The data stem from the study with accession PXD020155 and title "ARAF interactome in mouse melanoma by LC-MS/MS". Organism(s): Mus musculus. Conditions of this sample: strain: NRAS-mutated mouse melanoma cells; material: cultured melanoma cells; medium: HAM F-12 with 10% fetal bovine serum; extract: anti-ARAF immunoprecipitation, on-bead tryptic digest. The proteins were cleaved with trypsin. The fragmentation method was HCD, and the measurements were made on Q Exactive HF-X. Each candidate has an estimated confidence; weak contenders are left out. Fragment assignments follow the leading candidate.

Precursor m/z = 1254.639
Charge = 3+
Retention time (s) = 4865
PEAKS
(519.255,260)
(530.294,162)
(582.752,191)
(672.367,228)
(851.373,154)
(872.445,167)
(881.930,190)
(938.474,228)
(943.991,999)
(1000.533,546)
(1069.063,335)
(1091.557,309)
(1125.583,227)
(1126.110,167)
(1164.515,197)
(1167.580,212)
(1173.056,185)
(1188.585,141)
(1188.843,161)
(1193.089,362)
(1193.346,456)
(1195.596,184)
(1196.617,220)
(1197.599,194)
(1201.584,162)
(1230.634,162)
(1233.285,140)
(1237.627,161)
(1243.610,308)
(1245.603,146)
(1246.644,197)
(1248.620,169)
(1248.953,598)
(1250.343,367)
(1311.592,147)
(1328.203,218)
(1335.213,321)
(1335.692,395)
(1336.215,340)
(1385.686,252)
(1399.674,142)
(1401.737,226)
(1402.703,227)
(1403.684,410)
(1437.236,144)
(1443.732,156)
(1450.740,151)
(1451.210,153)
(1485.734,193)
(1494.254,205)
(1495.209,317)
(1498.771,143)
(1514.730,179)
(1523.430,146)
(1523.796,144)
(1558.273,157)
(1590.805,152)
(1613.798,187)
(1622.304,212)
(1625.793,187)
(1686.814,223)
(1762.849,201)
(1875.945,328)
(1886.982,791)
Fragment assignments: 519.255 b(4); 881.930 b(14)++; 938.474 b(15)++; 943.991 y(16)++; 1000.533 y(17)++; 1069.063 y(18)++; 1091.557 b(18)-H2O++; 1125.583 y(19)++; 1246.644 y(21)++; 1248.620 precursor-H2O+++; 1248.953 precursor-NH3+++; 1328.203 y(22)++; 1401.737 y(23)++; 1437.236 y(24)++; 1485.734 b(24)++; 1494.254 y(25)++; 1558.273 y(26)++; 1613.798 y(27)-NH3++; 1622.304 y(27)++; 1625.793 b(13); 1762.849 b(14); 1875.945 b(15); 1886.982 y(16)
Proposed peptides:
1. FNKEQQNAFYEILHLPNLNEEQRNGFIQSLK	90%
Theoretical neutral mass: 3760.8962 Da
Bonds covered: 12 of 30
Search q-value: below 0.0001
Species: Staphylococcus aureus
Neutral mass: 3760.895 Da